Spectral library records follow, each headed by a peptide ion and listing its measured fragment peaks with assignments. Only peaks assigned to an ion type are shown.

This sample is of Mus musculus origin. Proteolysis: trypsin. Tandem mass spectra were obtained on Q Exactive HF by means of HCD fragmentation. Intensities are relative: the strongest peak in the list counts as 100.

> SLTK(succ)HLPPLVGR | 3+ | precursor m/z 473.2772
110.07 20 immonium H
158.09 2 y1-NH3
173.13 100 a2
175.12 9 y1
183.15 6 internal-LP-CO
201.12 13 b2
211.14 5 internal-LP
215.11 4 y2-NH3
223.15 10 internal-HL-CO
232.14 7 y2
251.15 12 internal-HL
271.18 11 y5 2+
310.21 3 internal-PLV
312.16 2 internal-TK(succ)-H2O
314.18 4 y3-NH3
319.70 20 y6 2+
330.16 5 internal-TK(succ)
331.21 17 y3
334.17 2 b5 2+
366.17 5 internal-K(succ)H
444.29 11 y4
449.21 5 internal-TK(succ)H-H2O
467.23 23 internal-TK(succ)H
512.27 2 b4-H2O
524.32 2 y5-NH3
541.35 61 y5
580.30 5 internal-LTK(succ)H
621.37 3 y6-NH3
638.40 57 y6
649.33 8 b5-H2O
667.34 8 b5
751.48 9 y7
762.41 4 b6-H2O
780.42 3 b6
888.54 6 y8
Assignment confidence: 0.99